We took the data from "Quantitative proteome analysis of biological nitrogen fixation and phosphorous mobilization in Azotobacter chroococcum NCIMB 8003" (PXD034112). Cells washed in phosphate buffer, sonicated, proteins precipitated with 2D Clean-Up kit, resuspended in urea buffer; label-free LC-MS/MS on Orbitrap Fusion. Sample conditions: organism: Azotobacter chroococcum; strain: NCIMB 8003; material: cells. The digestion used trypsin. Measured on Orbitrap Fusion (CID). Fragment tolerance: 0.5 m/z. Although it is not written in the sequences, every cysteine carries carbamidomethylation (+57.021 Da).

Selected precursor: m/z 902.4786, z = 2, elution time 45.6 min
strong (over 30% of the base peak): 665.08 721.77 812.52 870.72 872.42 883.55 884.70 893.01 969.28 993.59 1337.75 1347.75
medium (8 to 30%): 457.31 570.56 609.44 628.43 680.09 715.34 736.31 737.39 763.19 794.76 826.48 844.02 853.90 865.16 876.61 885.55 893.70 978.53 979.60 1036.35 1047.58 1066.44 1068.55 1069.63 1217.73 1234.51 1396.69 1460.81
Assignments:
mz,ion
665.08,y5
736.31,y6
865.16,y7
978.53,y8
1234.51,y10
1347.75,y11
1460.81,y12
457.31,b4
826.48,b7
1068.55,b9
1396.69,b12
570.56,b5 or b10++
893.01,precursor-H2O++
1069.63,b9 M+1
Candidate sequences:
1. TNKIIQQIEAEQM[Oxidation]NK (tentative, 50%)
2. TNKIIQQLEAEQM[Oxidation]NK (tentative, 50%)
Neutral mass: 1802.943 Da